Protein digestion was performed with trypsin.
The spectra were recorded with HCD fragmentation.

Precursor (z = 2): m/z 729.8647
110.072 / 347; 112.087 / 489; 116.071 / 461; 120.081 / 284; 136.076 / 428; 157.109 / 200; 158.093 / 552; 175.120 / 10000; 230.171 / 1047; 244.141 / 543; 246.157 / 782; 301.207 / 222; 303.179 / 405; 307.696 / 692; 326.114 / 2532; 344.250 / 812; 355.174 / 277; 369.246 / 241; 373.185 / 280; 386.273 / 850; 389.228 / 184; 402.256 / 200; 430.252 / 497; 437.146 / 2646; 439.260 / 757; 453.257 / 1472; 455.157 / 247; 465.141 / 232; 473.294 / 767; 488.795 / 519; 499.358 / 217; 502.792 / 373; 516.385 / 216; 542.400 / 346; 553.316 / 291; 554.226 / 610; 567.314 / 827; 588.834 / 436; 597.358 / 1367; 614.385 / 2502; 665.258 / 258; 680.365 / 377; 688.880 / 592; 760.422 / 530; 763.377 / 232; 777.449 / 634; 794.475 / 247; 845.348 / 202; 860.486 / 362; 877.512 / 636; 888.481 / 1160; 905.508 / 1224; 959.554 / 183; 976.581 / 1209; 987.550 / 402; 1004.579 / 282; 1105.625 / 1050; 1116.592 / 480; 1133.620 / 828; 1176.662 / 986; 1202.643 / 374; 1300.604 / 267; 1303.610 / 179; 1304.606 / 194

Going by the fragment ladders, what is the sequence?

A neutral mass of 1457.715 Da follows from the precursor at m/z 729.8647 with charge 2+.

Starting from water plus a proton (19.018), the y series reads from the C-terminus:
y1 175.120: +156.102 = R
y2 326.114: +150.994 = C(+47.98)
y3 455.157: +129.043 = E
y4 554.226: +99.069 = V
y6 845.348: +291.122 = a gap that may be Q + Y (this step gives no order)
From the last y ion to the intact peptide (MH+): 613.37 = a gap of unknown composition

b ions: N-terminus first, starting mass one proton (1.007):
b1 386.273: +385.266 = R with the terminal +229.16
b2 499.358: +113.085 = L/I
b3 614.385: +115.027 = D
b4 777.449: +163.064 = Y
b5 905.508: +128.059 = Q
b6 1004.579: +99.071 = V
b7 1133.620: +129.041 = E
What remains between the final b ion and the whole peptide (MH+, less water)? 307.09 = a gap that may be C(+57.02) + F (this step gives no order)

Sequence matched: (+229.16)-RLDYQVEC(+47.98)R (theoretical mass 1457.714 Da). Note that the steps do not separate L from I.

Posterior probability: 90%
Peak assignments:
  175.120 y_1
  437.146 y_3-H2O
  326.114 y_2
  614.385 b_3
  453.257 b_5^2
  597.358 b_3-NH3
  905.508 b_5
  976.581 a_6
  888.481 b_5-NH3
  1105.625 a_7
  230.171 tag ion
  386.273 b_1
  1133.620 b_7
  567.314 b_7^2
  877.512 a_5
  777.449 b_4
  554.226 y_4
  158.093 y_1-NH3
  760.422 b_4-NH3
  112.087 immonium R-NH3
  1116.592 b_7-NH3
  136.076 immonium Y
  987.550 b_6-NH3
  502.792 b_6^2
  1004.579 b_6
  665.258 y_5-NH3
  455.157 y_3
  499.358 b_2
  845.348 y_6
  157.109 y_1-H2O
  389.228 b_4^2